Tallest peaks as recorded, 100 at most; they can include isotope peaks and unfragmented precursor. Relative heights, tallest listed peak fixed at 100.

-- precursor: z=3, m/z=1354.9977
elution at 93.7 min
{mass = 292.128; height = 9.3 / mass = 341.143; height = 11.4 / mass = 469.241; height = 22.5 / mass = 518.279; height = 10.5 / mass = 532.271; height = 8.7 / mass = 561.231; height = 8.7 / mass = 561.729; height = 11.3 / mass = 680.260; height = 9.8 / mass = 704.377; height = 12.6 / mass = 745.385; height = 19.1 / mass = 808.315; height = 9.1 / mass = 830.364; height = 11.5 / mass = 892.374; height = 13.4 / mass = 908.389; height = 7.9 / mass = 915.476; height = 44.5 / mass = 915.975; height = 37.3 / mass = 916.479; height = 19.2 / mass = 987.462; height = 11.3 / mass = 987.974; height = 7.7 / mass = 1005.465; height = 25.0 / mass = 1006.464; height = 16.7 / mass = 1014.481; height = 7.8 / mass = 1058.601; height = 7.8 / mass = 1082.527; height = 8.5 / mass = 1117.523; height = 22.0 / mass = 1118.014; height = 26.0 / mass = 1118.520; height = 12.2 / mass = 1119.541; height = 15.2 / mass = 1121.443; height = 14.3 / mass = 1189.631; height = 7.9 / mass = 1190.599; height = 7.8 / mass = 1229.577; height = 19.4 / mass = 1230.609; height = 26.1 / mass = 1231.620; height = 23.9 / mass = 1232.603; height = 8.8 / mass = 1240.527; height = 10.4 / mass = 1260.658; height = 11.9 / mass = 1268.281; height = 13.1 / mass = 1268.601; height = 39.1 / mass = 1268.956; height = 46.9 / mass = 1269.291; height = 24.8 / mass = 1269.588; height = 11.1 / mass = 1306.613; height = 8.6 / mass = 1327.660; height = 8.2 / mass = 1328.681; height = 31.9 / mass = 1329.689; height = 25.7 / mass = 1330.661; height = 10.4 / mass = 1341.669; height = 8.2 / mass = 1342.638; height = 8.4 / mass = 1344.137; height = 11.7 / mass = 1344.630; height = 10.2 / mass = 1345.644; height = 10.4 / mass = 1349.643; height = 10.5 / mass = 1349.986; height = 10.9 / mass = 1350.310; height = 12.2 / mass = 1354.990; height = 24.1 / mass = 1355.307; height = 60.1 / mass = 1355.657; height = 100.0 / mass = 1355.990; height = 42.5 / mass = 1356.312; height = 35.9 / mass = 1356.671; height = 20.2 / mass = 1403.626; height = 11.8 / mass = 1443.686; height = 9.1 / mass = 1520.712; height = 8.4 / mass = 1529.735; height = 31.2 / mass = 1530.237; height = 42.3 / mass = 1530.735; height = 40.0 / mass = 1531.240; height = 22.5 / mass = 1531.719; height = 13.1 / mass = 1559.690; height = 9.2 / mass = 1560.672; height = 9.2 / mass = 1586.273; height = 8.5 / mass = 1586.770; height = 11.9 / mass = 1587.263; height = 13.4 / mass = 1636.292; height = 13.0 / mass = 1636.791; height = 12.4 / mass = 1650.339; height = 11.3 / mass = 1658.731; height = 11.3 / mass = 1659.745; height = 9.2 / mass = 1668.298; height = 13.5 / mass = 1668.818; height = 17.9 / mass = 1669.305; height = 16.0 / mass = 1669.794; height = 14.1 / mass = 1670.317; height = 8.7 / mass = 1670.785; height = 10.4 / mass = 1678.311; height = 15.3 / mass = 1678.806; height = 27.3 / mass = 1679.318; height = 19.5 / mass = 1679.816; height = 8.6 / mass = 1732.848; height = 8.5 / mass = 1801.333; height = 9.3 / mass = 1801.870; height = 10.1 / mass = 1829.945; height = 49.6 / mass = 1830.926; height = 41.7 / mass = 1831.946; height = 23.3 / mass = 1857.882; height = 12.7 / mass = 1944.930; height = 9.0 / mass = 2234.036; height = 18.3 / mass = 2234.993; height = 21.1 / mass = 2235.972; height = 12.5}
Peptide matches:
* MEPENKYLPELMAEKDSLDPSFTHAMQLLSVEIEK: 0.90
Backbone bonds with an ion: 9 of 34
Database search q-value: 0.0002
Protein match: KH domain-containing, RNA-binding, signal transduction-associated protein 1 (Khdrbs1, Q60749)
Location: 97-131
Order not shown by the fragments: M1-Y7, P9-L18, P20-H24, Q27-L29, S30-V31, E32-K35
Assignments: 341.143 (internal PEN), 469.241 (internal PENK), 518.279 (y4+), 704.377 (y6+), 745.385 (internal PENKYL), 892.374 (b7+), 915.476 (y16++), 915.975 (y16++ isotope), 916.479 (y16++ 2nd isotope), 987.462 (b8-H2O+), 1005.465 (b8+), 1006.464 (b8+ isotope), 1058.601 (y9+), 1117.523 (b19++), 1189.631 (y10+), 1260.658 (y11+), 1354.990 (parent+++), 1529.735 (y27++), 1530.237 (y27++ isotope), 1530.735 (y27++ 2nd isotope), 1531.240 (y27++ 3rd isotope), 1586.273 (y28++), 1586.770 (y28++ isotope), 1587.263 (y28++ 2nd isotope), 1658.731 (b14-NH3+), 1659.745 (b14-NH3+ isotope), 1829.945 (y16+), 1944.930 (y17+), 2234.036 (b19+)

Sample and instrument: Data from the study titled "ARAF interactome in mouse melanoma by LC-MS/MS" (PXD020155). The sample material stems from Mus musculus. Sample details: strain: NRAS-mutated mouse melanoma cells; material: cultured melanoma cells; medium: HAM F-12 with 10% fetal bovine serum; extract: anti-ARAF immunoprecipitation, on-bead tryptic digest. Digestion enzyme: trypsin. These are HCD spectra acquired on Q Exactive HF-X.